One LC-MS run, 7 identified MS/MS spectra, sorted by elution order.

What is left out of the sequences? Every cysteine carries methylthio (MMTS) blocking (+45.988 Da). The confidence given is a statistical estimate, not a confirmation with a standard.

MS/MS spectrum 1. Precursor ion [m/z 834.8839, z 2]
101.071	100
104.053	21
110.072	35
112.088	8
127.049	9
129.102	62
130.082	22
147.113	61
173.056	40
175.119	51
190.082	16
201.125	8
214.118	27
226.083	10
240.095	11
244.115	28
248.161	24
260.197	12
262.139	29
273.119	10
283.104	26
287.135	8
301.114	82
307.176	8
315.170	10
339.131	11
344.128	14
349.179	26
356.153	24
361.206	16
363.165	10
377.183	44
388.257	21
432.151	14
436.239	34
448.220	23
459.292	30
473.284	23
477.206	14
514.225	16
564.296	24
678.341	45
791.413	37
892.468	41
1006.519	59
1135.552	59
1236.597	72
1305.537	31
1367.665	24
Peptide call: GDQMTENTLNQSTTK isolated at M+1
Estimated confidence: 0.99
Not ruled out: none found
Fragment assignments: [(101.071, "Imm-Q"), (104.053, "Imm-M"), (129.102, "y1-H2O"), (147.113, "y1"), (173.056, "b2"), (248.161, "y2"), (273.119, "a3"), (283.104, "b3-H2O"), (301.114, "b3"), (432.151, "b4"), (436.239, "y4"), (564.296, "y5"), (678.341, "y6"), (791.413, "y7"), (892.468, "y8"), (1006.519, "y9"), (1135.552, "y10"), (1236.597, "y11"), (1367.665, "y12")]

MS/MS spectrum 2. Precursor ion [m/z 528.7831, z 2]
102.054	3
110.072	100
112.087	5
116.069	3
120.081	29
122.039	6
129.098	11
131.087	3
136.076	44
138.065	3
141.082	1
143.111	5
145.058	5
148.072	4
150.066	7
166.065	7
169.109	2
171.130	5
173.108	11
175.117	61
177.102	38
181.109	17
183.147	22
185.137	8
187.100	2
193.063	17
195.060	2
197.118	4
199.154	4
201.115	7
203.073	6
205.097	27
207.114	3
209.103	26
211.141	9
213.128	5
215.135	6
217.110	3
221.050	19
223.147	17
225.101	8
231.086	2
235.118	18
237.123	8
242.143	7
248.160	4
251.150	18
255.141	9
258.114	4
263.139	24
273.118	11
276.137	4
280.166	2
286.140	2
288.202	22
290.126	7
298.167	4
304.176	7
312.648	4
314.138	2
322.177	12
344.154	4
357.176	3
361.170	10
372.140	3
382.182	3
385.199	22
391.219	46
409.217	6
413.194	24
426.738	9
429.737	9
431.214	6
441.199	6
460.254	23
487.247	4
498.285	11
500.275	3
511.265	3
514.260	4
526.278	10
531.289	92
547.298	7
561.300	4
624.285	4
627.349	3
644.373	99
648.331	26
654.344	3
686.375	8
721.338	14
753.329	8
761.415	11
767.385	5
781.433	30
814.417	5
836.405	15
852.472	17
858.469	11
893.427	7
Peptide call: GFAHLAGLDR
Estimated confidence: 0.99
Not ruled out: none found
Fragment assignments: [(110.072, "Imm-H"), (112.087, "Imm-R-NH3"), (120.081, "Imm-F"), (175.117, "y1"), (177.102, "a2"), (181.109, "int(AH-CO)"), (205.097, "b2"), (209.103, "int(AH)"), (251.150, "int(HL)"), (273.118, "y2-NH3"), (276.137, "b3"), (286.140, "int(GLD)"), (357.176, "int(AGLD)"), (385.199, "a4"), (391.219, "y7++"), (413.194, "b4"), (426.738, "y8++"), (460.254, "y4"), (498.285, "a5"), (500.275, "y9++"), (514.260, "y5-NH3"), (526.278, "b5"), (531.289, "y5"), (627.349, "y6-NH3"), (644.373, "y6"), (781.433, "y7"), (852.472, "y8")]

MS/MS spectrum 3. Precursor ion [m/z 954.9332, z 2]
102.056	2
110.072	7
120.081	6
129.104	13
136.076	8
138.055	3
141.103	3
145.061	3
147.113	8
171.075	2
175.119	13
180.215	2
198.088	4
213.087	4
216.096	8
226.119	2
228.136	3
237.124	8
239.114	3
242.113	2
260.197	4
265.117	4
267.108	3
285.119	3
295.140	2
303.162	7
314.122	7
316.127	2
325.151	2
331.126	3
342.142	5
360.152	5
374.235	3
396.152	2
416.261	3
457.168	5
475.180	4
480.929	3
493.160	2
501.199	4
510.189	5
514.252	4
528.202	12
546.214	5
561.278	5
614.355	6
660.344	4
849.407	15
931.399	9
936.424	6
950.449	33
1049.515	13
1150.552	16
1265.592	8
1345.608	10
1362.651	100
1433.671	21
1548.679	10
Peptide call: GSNTDAPDTVTGNCLLQR isolated at M+1
Estimated confidence: 0.99
Not ruled out: none found
Fragment assignments: [(145.061, "b2"), (175.119, "y1"), (198.088, "int(NT-H2O)"), (213.087, "int(PD)"), (216.096, "int(NT)"), (331.126, "int(NTD)"), (342.142, "b4-H2O"), (360.152, "b4"), (416.261, "y3"), (457.168, "b5-H2O"), (475.180, "b5"), (514.252, "int(PDTVT)"), (528.202, "b6-H2O"), (546.214, "b6"), (849.407, "y7"), (950.449, "y8"), (1049.515, "y9"), (1150.552, "y10"), (1265.592, "y11"), (1345.608, "y12-NH3"), (1362.651, "y12"), (1433.671, "y13")]

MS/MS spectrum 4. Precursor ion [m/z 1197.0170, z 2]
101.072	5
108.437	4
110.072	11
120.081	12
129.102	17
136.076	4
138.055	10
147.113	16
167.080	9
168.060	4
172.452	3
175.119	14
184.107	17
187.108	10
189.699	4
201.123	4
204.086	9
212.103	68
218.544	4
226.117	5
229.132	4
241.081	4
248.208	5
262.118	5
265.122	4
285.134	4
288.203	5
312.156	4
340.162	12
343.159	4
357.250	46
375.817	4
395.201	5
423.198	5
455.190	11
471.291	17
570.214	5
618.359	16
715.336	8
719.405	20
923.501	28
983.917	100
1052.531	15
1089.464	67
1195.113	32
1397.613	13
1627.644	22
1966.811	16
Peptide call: DVPNPNQDDDDDEGFTFNPLK isolated at M+1
Estimated confidence: 0.99
Not ruled out: none found
Fragment assignments: [(101.072, "Imm-Q"), (120.081, "Imm-F"), (129.102, "y1-H2O"), (147.113, "y1"), (184.107, "int(PN-CO)"), (187.108, "a2"), (212.103, "int(PN)"), (262.118, "int(FN)"), (312.156, "b3"), (340.162, "int(PNQ)"), (357.250, "y3"), (423.198, "int(PNPN)"), (455.190, "int(PNQD)"), (471.291, "y4"), (570.214, "int(PNQDD)"), (618.359, "y5"), (719.405, "y6"), (923.501, "y8"), (983.917, "y17++"), (1052.531, "y9"), (1089.464, "y19++"), (1397.613, "y12"), (1627.644, "y14"), (1966.811, "y17")]

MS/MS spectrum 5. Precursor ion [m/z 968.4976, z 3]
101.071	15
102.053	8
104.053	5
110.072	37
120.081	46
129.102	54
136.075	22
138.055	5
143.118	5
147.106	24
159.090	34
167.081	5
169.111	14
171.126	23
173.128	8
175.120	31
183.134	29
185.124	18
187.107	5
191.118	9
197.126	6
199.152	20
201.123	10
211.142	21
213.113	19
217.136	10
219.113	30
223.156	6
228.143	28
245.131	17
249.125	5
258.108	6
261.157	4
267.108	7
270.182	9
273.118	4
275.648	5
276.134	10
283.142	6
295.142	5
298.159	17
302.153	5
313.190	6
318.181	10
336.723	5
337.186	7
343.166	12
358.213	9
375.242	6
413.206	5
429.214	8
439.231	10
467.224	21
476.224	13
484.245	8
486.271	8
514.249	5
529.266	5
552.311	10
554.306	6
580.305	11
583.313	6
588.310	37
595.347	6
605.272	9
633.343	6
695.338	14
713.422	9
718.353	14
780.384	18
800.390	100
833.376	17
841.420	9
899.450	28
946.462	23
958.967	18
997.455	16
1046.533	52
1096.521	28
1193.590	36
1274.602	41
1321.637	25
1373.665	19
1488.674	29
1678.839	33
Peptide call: LSEHLDSSQVKPLFQFFVPDALNDR isolated at M+1
Estimated confidence: 0.99
Not ruled out: none found
Fragment assignments: [(101.071, "Imm-Q"), (110.072, "Imm-H"), (120.081, "Imm-F"), (173.128, "a2"), (175.120, "y1"), (201.123, "b2"), (273.118, "y2-NH3"), (343.166, "y6-H2O++"), (358.213, "int(PLF)"), (439.231, "a4"), (467.224, "b4"), (486.271, "int(PLFQ)"), (552.311, "a5"), (580.305, "b5"), (588.310, "y5"), (695.338, "b6"), (800.390, "y7"), (899.450, "y8"), (997.455, "b9"), (1046.533, "y9"), (1096.521, "b10"), (1193.590, "y10"), (1321.637, "y11"), (1678.839, "y14")]

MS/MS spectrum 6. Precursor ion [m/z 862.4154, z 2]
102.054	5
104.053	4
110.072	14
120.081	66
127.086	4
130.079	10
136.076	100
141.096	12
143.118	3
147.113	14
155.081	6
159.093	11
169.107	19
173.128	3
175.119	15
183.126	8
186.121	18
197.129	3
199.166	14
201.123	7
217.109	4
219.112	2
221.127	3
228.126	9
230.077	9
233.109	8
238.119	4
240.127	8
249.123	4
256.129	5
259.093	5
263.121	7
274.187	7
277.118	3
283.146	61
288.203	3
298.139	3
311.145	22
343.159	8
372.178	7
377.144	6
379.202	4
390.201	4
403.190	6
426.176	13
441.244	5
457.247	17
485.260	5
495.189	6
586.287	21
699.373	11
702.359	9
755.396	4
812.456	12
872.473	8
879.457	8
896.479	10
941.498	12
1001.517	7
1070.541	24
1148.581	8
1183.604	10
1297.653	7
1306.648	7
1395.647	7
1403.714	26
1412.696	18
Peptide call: YFDNLEELIEFYK isolated at M+1
Estimated confidence: 0.99
Not ruled out: none found
Fragment assignments: [(102.054, "Imm-E"), (120.081, "Imm-F"), (136.076, "Imm-Y"), (147.113, "y1"), (230.077, "int(DN)"), (249.123, "int(EF-CO)"), (259.093, "int(EE)"), (277.118, "int(EF)"), (283.146, "a2"), (343.159, "int(DNL)"), (372.178, "int(LEE)"), (377.144, "int(FDN)"), (390.201, "int(IEF)"), (457.247, "y3"), (485.260, "int(LEEL)"), (586.287, "y4"), (699.373, "y5"), (812.456, "y6"), (941.498, "y7"), (1070.541, "y8"), (1395.647, "b11-H2O"), (1412.696, "y11")]

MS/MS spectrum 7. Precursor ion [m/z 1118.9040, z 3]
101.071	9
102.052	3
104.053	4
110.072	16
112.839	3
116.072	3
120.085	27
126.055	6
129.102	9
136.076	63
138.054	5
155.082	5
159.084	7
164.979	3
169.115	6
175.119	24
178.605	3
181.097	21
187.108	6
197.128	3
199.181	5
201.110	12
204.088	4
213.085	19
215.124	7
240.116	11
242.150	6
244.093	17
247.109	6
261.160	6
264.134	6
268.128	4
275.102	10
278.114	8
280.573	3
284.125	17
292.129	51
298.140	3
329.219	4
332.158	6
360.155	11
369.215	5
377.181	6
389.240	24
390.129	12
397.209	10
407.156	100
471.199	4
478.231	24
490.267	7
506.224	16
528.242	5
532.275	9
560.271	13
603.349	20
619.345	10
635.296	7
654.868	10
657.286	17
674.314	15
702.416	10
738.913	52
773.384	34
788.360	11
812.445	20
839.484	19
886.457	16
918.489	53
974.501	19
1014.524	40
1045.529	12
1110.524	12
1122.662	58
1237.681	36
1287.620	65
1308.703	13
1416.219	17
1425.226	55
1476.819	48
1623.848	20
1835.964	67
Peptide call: YQDVPGELYNVLQPDFPAAN(deam)GIIHVVDTLR
Estimated confidence: 0.90
Not ruled out: none found
Fragment assignments: [(101.071, "Imm-Q"), (110.072, "Imm-H"), (136.076, "Imm-Y"), (155.082, "int(PG)"), (175.119, "y1"), (197.128, "int(VP)"), (213.085, "int(PD)"), (242.150, "int(LQ)"), (244.093, "int(QD)"), (264.134, "a2"), (275.102, "b2-NH3"), (278.114, "int(YN)"), (284.125, "int(PGE)"), (292.129, "b2"), (360.155, "int(PDF)"), (377.181, "int(YNV)"), (390.129, "b3-NH3"), (397.209, "int(PGEL)"), (407.156, "b3"), (478.231, "a4"), (490.267, "int(LYNV)"), (506.224, "b4"), (528.242, "int(PDFPA)"), (560.271, "int(PGELY)"), (603.349, "y5"), (619.345, "y11++"), (654.868, "y12++"), (674.314, "int(PGELYN)"), (702.416, "y6"), (738.913, "y14++"), (812.445, "y15++"), (839.484, "y7"), (918.489, "y17++"), (1122.662, "y10"), (1237.681, "y11"), (1476.819, "y14"), (1835.964, "y17")]

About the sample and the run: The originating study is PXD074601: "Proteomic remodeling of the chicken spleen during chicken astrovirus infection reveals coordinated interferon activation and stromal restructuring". The biological source of the sample is Gallus gallus. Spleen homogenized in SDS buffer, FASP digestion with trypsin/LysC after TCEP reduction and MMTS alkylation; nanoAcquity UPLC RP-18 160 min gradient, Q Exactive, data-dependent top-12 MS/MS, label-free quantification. The sample: strain: specific-pathogen-free White Leghorn; material: spleen; time: 4 days post-infection. Protein digestion was performed with trypsin. These spectra were measured on Q Exactive.